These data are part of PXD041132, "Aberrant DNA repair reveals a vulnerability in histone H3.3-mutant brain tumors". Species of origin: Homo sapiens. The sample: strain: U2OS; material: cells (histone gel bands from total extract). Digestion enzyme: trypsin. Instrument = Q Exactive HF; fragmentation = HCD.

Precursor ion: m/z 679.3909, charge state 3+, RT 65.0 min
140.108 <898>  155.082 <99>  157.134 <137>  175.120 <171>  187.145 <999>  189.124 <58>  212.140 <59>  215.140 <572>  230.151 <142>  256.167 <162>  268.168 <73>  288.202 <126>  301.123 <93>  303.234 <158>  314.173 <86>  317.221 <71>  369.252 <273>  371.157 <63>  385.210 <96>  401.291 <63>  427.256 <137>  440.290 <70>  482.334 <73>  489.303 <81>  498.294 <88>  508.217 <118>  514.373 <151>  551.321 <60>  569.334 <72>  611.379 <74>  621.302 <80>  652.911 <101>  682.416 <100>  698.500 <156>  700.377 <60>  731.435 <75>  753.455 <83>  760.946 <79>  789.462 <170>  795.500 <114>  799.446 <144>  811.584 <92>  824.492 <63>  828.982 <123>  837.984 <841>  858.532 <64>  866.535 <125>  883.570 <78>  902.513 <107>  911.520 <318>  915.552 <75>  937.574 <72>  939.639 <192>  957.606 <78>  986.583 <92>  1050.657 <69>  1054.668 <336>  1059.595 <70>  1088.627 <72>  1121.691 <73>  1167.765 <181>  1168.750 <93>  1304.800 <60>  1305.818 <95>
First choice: TLFPGTDHIDQLK(+56.03)LILR
Confidence: probable
Mods: propionylation on K13
Share of listed intensity explained: 53%
Species: Homo sapiens
Observed mass: 2035.151 Da
Ion assignments:
140.108 <898>(unassigned)  155.082 <99>(PG internal)  157.134 <137>(unassigned)  175.120 <171>(y1)  187.145 <999>(a2)  189.124 <58>(unassigned)  212.140 <59>(unassigned)  215.140 <572>(b2)  230.151 <142>(unassigned)  256.167 <162>(unassigned)  268.168 <73>(unassigned)  288.202 <126>(y2)  301.123 <93>(unassigned)  303.234 <158>(unassigned)  314.173 <86>(unassigned)  317.221 <71>(unassigned)  369.252 <273>(unassigned)  371.157 <63>(PGTD internal)  385.210 <96>(unassigned)  401.291 <63>(y3)  427.256 <137>(unassigned)  440.290 <70>(unassigned)  482.334 <73>(unassigned)  489.303 <81>(unassigned)  498.294 <88>(unassigned)  508.217 <118>(PGTDH internal)  514.373 <151>(y4)  551.321 <60>(unassigned)  569.334 <72>(unassigned)  611.379 <74>(unassigned)  621.302 <80>(PGTDHI internal)  652.911 <101>(y10++)  682.416 <100>(unassigned)  698.500 <156>(y5)  700.377 <60>(unassigned)  731.435 <75>(unassigned)  753.455 <83>(unassigned)  760.946 <79>(y12++)  789.462 <170>(y13++)  795.500 <114>(unassigned)  799.446 <144>(unassigned)  811.584 <92>(y6)  824.492 <63>(unassigned)  828.982 <123>(y14-H2O++)  837.984 <841>(y14++)  858.532 <64>(unassigned)  866.535 <125>(unassigned)  883.570 <78>(unassigned)  902.513 <107>(y15-H2O++)  911.520 <318>(y15++)  915.552 <75>(unassigned)  937.574 <72>(unassigned)  939.639 <192>(y7)  957.606 <78>(unassigned)  986.583 <92>(unassigned)  1050.657 <69>(unassigned)  1054.668 <336>(y8)  1059.595 <70>(unassigned)  1088.627 <72>(unassigned)  1121.691 <73>(unassigned)  1167.765 <181>(y9)  1168.750 <93>(unassigned)  1304.800 <60>(y10)  1305.818 <95>(unassigned)